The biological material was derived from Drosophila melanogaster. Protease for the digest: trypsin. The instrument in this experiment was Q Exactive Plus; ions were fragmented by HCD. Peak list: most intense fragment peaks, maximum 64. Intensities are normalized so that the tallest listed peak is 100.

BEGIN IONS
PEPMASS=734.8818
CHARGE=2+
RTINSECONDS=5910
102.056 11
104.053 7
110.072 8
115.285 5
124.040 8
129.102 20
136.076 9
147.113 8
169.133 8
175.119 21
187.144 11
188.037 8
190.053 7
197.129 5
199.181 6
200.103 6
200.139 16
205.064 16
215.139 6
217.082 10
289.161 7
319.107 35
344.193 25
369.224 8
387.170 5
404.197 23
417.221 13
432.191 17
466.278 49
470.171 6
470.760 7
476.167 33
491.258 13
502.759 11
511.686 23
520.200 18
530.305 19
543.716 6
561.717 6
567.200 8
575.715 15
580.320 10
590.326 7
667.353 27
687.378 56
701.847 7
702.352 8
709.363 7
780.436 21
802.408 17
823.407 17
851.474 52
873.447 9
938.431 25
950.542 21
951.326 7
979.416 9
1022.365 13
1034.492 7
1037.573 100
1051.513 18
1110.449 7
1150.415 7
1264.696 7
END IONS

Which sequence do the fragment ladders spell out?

Precursor at m/z 734.8818 and 2+, hence neutral mass 1467.749 Da.

y-ion ladder, read starting at the C-terminus, from H2O plus a proton (19.018):
y1 175.119: +156.101 = R
y3 369.224: +194.105 = possibly P + P
y4 466.278: +97.054 = P
y5 580.320: +114.042 = N
y6 667.353: +87.033 = S
y7 780.436: +113.083 = L/I
y8 851.474: +71.038 = A
y9 950.542: +99.068 = V
y10 1037.573: +87.031 = S
y12 1264.696: +227.123 = possibly A + R, or L/I + N, or Q + V (order not shown)
What is left from the last y ion to MH+: 204.06 = possibly G + M(+15.99) (order not shown)

The b ladder begins at 1.007 (a proton) and is read from the N-terminus:
b2 205.064: +204.057 = possibly G + M(+15.99) (order not shown)
b3 319.107: +114.043 = N
b4 432.191: +113.084 = L/I
b(n) 802.408: +370.217 = a gap that this step does not resolve

That gives [gap 204.057]NLSVALSNP[gap 194.105]R; these steps do not settle the rest. L is written for L/I.

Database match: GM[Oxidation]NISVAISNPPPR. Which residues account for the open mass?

- GM[Oxidation]: calculated 204.057, observed 204.057
- PP: calculated 194.106, observed 194.105
Total: 1467.750 Da calculated, 1467.749 Da from the precursor.

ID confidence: confident
What each peak is:
175.12: y1
369.22: y3
466.28: y4
580.32: y5
667.35: y6
780.44: y7
851.47: y8
950.54: y9
1037.57: y10
1264.70: y12
205.06: b2
319.11: b3
432.19: b4
802.41: b8
404.20: a4
104.05: immonium M